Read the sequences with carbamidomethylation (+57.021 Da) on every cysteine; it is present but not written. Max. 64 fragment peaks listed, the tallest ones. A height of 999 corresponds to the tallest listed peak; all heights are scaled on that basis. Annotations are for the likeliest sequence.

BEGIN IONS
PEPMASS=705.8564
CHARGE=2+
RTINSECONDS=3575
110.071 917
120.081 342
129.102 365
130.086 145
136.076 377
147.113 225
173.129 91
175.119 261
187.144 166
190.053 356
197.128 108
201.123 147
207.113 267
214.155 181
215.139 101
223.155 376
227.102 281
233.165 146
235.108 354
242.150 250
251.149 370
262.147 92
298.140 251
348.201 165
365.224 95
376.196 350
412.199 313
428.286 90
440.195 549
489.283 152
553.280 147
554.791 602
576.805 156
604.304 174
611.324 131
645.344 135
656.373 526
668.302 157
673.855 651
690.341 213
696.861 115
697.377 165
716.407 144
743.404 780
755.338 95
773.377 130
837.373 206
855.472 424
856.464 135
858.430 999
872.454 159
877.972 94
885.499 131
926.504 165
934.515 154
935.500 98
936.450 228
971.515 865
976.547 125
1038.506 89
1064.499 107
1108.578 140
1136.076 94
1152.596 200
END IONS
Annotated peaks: 175.119 = y1+; 262.147 = y2+; 656.373 = y6+; 743.404 = y7+; 858.430 = y8+; 971.515 = y9+; 1108.578 = y10+; 554.791 = y10++; 190.053 = b1+; 440.195 = b3+; 553.280 = b4+; 668.302 = b5+; 755.338 = b6+; 376.196 = b3-CH4SO+; 489.283 = b4-CH4SO+; 604.304 = b5-CH4SO+; 412.199 = a3+; 673.855 = precursor-CH4SO++; 173.129 = internal LS-CO; 201.123 = internal LS; 223.155 = internal LH-CO; 251.149 = internal LH; 110.071 = imm(H)
Candidates:
- [Acetyl]-M[Oxidation]LHLDSPPLSSR (very high, 99%)
Molecular formula: C60H99N17O20S | Calculated monoisotopic mass: 1409.6973 Da | Precursor mass error: +0.7 ppm | Source protein: Neprilysin-2 (100115299, A0A7M7H5N6) | Taxon: Nasonia vitripennis

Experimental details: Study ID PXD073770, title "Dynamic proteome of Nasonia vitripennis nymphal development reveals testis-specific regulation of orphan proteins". Sample source (organism): Nasonia vitripennis. Proteolysis: trypsin. Mass spectrometer used: Q Exactive HF.